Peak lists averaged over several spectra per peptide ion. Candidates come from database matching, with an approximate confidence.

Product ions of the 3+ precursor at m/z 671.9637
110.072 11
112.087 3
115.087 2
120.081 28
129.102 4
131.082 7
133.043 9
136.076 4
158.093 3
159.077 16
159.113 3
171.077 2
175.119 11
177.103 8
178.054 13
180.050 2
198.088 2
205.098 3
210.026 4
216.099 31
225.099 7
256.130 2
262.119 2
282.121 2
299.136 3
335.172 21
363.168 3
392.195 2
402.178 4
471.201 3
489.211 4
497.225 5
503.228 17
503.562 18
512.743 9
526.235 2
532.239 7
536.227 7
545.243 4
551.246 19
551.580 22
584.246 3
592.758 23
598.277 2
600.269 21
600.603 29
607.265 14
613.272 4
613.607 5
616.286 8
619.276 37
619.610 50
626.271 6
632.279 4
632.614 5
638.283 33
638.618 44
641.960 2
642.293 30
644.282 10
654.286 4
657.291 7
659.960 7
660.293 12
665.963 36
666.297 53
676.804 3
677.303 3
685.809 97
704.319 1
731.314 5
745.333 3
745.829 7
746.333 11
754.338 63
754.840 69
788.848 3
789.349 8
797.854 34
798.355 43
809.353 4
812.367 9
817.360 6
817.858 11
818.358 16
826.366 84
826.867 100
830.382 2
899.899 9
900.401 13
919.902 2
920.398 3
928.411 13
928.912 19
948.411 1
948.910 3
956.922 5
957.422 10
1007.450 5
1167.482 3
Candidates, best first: {"TGGFGSHSVC[+57.0215]GGFRAGSC[+57.0215]GR": "99%"}
Modified residues: carbamidomethylation on C10 and carbamidomethylation on C18
Chemical formula: C81H124N30O27S2
Matched intensity: 87%
Backbone bonds with an ion: 14 of 19
Marked peaks: 175.119: y_1, 536.227: y_5, 607.265: y_6, 512.743: y_10²⁺, 592.758: y_11²⁺, 642.293: y_12²⁺, 685.809: y_13²⁺, 754.338: y_14²⁺, 797.854: y_15²⁺, 826.366: y_16²⁺, 899.899: y_17²⁺, 600.269: y_17³⁺, 928.411: y_18²⁺, 619.276: y_18³⁺, 956.922: y_19²⁺, 638.283: y_19³⁺, 159.077: b_2, 216.099: b_3, 363.168: b_4, 644.282: b_7, 731.314: b_8, 830.382: b_9, 626.271: b_13²⁺, 704.319: b_14²⁺, 920.398: b_19²⁺, 158.093: y_1-NH3, 746.333: y_7-NH3, 1007.450: y_10-NH3, 1167.482: y_11-NH3, 584.246: y_11-NH3²⁺, 676.804: y_13-H2O²⁺, 745.829: y_14-NH3²⁺, 788.848: y_15-H2O²⁺, 789.349: y_15-NH3²⁺, 817.360: y_16-H2O²⁺, 817.858: y_16-NH3²⁺, 919.902: y_18-NH3²⁺, 948.411: y_19-NH3²⁺, 198.088: b_3-H2O, 402.178: b_5-H2O, 489.211: b_6-H2O, 812.367: b_9-H2O, 131.082: a_2, 335.172: a_4, 616.286: a_7, 665.963: parent-H2O³⁺, 666.297: parent-NH3³⁺, 177.103: GF-CO internal, 205.098: GF internal, 225.099: SH internal, 262.119: GGF internal, 282.121: GSH internal, 110.072: imm(H), 112.087: imm(R-NH3), 120.081: imm(F), 133.043: imm(C(cam)), 600.603: y_17³⁺ iso1, 619.610: y_18³⁺ iso1, 638.618: y_19³⁺ iso1, 677.303: y_13-H2O²⁺ iso1, 754.840: y_14²⁺ iso1, 798.355: y_15²⁺ iso1, 818.358: y_16-NH3²⁺ iso1, 826.867: y_16²⁺ iso1, 900.401: y_17²⁺ iso1, 928.912: y_18²⁺ iso1, 948.910: y_19-NH3²⁺ iso1, 957.422: y_19²⁺ iso1

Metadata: Sample: Homo sapiens. Ion dissociation was performed by HCD.